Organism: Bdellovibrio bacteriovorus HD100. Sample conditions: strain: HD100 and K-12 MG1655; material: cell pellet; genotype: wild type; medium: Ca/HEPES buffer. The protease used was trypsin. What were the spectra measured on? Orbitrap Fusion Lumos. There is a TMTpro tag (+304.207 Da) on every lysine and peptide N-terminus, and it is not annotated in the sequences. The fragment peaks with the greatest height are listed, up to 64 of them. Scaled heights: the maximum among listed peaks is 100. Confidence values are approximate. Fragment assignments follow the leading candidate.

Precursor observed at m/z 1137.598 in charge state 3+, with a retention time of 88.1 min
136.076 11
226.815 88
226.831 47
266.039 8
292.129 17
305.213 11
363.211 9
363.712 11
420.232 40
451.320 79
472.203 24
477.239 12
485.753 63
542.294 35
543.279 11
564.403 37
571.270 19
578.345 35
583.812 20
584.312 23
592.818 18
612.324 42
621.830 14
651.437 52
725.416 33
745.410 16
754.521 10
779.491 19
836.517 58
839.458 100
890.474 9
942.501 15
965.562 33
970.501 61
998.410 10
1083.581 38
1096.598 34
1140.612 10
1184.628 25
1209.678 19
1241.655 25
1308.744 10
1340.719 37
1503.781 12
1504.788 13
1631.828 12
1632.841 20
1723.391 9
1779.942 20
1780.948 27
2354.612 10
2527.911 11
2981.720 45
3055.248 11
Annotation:
451.32	y(1)
564.40	y(2)
651.44	y(3)
779.49	y(4)
836.52	y(5)
965.56	y(6)
1096.60	y(7)
1209.68	y(8)
1308.74	y(9)
1779.94	y(14)
890.47	y(14)(2+)
578.35	b(3)
725.42	b(4)
839.46	b(5)
970.50	b(6)
1083.58	b(7)
1184.63	b(8)
1241.66	b(9)
1340.72	b(10)
1503.78	b(11)
1631.83	b(12)
942.50	a(6)
292.13	internal YQ
472.20	internal PTSGE
571.27	internal PTSGEV
136.08	immonium Y
305.21	cleaved tag
1504.79	b(11) isotope
1632.84	b(12) isotope
1780.95	y(14) isotope
Peptide call: TTAFNMLTGVYQPTSGEVLMEGQSLK
P(correct): 0.99
Molecular formula: C138[13C]14H246N32[15N]4O47S2
Monoisotopic mass: 3409.7759 Da
Explained intensity: 61%
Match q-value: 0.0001
Source protein: Branched-chain amino acid transport system (livG, Q6MHZ6)
Protein positions: 57-82
Protein's organism: Bdellovibrio bacteriovorus